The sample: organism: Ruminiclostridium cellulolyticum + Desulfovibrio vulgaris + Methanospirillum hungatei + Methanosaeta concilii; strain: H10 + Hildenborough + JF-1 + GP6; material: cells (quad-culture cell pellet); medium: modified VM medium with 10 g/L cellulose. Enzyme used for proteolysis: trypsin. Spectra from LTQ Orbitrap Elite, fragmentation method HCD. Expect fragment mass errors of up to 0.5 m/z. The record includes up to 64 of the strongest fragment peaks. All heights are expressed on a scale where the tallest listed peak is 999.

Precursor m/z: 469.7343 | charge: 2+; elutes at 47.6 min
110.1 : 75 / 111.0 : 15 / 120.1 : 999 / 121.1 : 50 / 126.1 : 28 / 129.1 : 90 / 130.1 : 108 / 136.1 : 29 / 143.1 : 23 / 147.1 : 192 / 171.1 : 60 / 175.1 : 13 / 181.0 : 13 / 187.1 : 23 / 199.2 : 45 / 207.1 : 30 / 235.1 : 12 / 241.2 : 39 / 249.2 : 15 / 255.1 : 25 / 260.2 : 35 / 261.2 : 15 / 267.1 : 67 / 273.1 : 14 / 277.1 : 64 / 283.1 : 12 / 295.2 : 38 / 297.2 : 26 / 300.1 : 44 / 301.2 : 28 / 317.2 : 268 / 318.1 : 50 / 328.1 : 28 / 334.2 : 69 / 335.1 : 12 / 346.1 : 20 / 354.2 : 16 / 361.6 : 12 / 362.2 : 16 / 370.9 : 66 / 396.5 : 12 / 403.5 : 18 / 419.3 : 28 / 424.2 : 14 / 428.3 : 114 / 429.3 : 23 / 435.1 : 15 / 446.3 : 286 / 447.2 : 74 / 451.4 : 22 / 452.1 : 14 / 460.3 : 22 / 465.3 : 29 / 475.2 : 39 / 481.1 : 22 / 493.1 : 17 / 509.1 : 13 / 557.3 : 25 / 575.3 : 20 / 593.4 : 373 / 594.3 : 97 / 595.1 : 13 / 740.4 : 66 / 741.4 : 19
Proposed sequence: (pyro)-QSFFEGLK (secure)
Theoretical neutral mass: 937.4545 Da | Mass error: -0.5 ppm | Share of listed intensity explained: 72% | Bond coverage: 6 of 7 | Protein match: Methionine aminopeptidase (map, B8I801) | Residues: 135-142 | Species: Ruminiclostridium cellulolyticum | Observed mass: 937.454 Da
Peaks accounted for:
110.1 : 75 [?] / 111.0 : 15 [?] / 120.1 : 999 [imm F] / 121.1 : 50 [?] / 126.1 : 28 [?] / 129.1 : 90 [y1-18] / 130.1 : 108 [y1-17] / 136.1 : 29 [?] / 143.1 : 23 [?] / 147.1 : 192 [y1] / 171.1 : 60 [a2] / 175.1 : 13 [?] / 181.0 : 13 [?] / 187.1 : 23 [?] / 199.2 : 45 [b2] / 207.1 : 30 [?] / 235.1 : 12 [?] / 241.2 : 39 [?] / 249.2 : 15 [?] / 255.1 : 25 [?] / 260.2 : 35 [y2] / 261.2 : 15 [?] / 267.1 : 67 [?] / 273.1 : 14 [?] / 277.1 : 64 [?] / 283.1 : 12 [?] / 295.2 : 38 [?] / 297.2 : 26 [y5^2] / 300.1 : 44 [y3-17] / 301.2 : 28 [?] / 317.2 : 268 [y3] / 318.1 : 50 [?] / 328.1 : 28 [b3-18] / 334.2 : 69 [?] / 335.1 : 12 [?] / 346.1 : 20 [b3] / 354.2 : 16 [?] / 361.6 : 12 [?] / 362.2 : 16 [?] / 370.9 : 66 [?] / 396.5 : 12 [?] / 403.5 : 18 [?] / 419.3 : 28 [?] / 424.2 : 14 [?] / 428.3 : 114 [y4-18] / 429.3 : 23 [?] / 435.1 : 15 [?] / 446.3 : 286 [y4] / 447.2 : 74 [y4 13C] / 451.4 : 22 [?] / 452.1 : 14 [?] / 460.3 : 22 [?] / 465.3 : 29 [a4] / 475.2 : 39 [b4-18] / 481.1 : 22 [?] / 493.1 : 17 [?] / 509.1 : 13 [?] / 557.3 : 25 [?] / 575.3 : 20 [?] / 593.4 : 373 [y5] / 594.3 : 97 [y5 13C] / 595.1 : 13 [?] / 740.4 : 66 [y6] / 741.4 : 19 [y6 13C]